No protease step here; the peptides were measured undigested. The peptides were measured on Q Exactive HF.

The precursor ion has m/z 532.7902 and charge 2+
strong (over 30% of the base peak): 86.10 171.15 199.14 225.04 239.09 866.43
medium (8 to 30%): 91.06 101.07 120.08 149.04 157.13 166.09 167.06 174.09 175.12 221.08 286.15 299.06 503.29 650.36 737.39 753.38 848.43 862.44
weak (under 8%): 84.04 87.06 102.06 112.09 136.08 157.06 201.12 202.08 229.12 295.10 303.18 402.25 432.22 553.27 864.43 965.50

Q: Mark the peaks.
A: 175.12 is y1+; 303.18 is y2+; 402.25 is y3+; 503.29 is y4+; 650.36 is y5+; 737.39 is y6+; 866.43 is y7+; 965.50 is y8+; 199.14 is b2+; 286.15 is y2-NH3+; 848.43 is y7-H2O+; 171.15 is a2+; 201.12 is internal TV; 229.12 is internal VE; 84.04 is immonium E-H2O; 101.07 is immonium Q; 102.06 is immonium E; 112.09 is immonium R-NH3; 120.08 is immonium F

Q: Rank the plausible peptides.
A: VVESFTVQR, secure

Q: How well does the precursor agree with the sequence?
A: Taking 532.7904 as the calculated m/z, the error equals -0.3 ppm.